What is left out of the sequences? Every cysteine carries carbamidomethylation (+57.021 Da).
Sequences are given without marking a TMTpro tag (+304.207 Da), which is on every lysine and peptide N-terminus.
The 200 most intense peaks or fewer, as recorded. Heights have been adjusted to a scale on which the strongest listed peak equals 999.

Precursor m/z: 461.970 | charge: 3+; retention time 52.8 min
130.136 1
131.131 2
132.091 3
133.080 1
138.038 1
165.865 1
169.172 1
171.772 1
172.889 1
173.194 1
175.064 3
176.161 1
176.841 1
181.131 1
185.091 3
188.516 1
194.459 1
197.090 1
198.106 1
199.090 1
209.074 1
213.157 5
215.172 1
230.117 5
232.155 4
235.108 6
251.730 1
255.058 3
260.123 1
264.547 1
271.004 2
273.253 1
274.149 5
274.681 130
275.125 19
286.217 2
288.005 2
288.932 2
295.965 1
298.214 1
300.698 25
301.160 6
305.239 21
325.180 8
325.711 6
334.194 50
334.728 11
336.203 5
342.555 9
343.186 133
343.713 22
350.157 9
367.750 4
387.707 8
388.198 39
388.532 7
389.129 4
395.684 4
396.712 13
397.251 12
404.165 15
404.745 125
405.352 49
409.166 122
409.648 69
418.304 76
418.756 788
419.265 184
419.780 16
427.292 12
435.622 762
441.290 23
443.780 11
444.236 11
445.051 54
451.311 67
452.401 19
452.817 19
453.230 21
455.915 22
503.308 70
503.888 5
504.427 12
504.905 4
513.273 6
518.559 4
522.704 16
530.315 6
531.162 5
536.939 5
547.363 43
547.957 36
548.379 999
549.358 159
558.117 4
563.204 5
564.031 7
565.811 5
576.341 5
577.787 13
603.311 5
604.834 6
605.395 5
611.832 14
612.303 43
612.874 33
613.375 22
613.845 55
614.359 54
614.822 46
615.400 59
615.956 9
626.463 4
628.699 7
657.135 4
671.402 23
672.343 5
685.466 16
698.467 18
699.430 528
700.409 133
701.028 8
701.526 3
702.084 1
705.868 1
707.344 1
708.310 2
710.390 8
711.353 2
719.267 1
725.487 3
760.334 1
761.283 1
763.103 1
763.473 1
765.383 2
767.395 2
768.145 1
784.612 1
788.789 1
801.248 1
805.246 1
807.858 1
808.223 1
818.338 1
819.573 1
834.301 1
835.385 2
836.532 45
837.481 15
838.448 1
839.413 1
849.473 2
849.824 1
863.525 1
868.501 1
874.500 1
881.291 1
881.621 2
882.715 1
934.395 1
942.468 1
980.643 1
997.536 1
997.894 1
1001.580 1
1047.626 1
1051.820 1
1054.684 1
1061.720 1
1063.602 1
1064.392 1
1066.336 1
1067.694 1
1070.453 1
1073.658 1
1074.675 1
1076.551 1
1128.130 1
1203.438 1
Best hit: VVPVHPK - very likely, 90%
Modified residues: only the fixed ones
Calculated mass: 1382.8895 Da
Share of listed intensity explained: 39%
Backbone bonds with an ion: 4 of 6
Taxon: Streptomyces formicae
Precursor neutral mass: 1382.888 Da
Order not shown by the fragments: P3-H5
Assigned peaks: 130.136 reporter ion, 131.131 reporter ion, 274.681 y2 2+, 418.756 b5 2+, 419.265 b5 2+ iso1, 441.290 y5 2+, 451.311 y1, 548.379 y2, 836.532 b5, 980.643 y6

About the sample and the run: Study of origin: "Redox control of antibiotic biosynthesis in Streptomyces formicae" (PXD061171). The analysed material came from Streptomyces formicae. Experimental condition: material: whole-cell biomass; medium: SFM agar; time: 5 days growth. Digestion was done with trypsin. The fragmentation method was CID, and the measurements were made on Orbitrap Eclipse.